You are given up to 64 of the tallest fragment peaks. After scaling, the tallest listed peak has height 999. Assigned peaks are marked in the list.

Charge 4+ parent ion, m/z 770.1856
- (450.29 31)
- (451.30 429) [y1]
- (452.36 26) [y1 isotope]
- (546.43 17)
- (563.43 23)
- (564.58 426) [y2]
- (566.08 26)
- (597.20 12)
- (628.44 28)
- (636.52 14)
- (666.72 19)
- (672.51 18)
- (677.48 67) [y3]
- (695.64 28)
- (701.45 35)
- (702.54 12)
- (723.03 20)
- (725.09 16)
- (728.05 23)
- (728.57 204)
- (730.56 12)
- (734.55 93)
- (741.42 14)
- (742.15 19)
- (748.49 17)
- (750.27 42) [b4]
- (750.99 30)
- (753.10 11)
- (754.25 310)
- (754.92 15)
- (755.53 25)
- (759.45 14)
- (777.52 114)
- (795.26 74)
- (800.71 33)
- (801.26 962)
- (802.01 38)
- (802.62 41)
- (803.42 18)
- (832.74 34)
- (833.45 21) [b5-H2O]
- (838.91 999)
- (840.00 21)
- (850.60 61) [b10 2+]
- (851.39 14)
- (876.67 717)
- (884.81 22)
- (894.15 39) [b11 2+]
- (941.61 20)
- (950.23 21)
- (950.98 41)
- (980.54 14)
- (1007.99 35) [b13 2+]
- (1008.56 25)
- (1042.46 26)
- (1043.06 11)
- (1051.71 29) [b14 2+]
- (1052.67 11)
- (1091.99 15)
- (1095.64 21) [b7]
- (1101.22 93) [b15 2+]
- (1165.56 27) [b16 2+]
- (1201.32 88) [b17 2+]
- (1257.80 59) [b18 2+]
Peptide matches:
1. [TMTpro]-AFLNTEDK[TMTpro]GDSLDSVEALIK[TMTpro] (confidence 99%)
PTMs: a TMTpro tag on the N-terminus, a TMTpro tag on K8 and a TMTpro tag on K20
Chemical formula: C118[13C]21H228N26[15N]6O44
Bond coverage: 11 of 19
Cleavage: one end was not made by the enzyme

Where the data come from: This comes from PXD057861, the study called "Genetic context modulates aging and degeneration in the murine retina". Taxonomy: Mus musculus. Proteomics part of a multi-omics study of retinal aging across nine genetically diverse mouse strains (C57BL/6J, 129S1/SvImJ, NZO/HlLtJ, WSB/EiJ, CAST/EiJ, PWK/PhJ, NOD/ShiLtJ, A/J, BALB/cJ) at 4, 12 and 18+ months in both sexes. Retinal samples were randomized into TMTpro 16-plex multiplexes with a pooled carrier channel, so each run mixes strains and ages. Sample details: material: retina; mixed conditions: nine mouse strains at 4, 12 and 18 months, both sexes, plus pooled carrier channel. The sample was digested using trypsin. Peptides were fragmented with CID and the spectra were recorded on Orbitrap Eclipse. Fragments were measured at unit resolution, so match them within 0.5 m/z.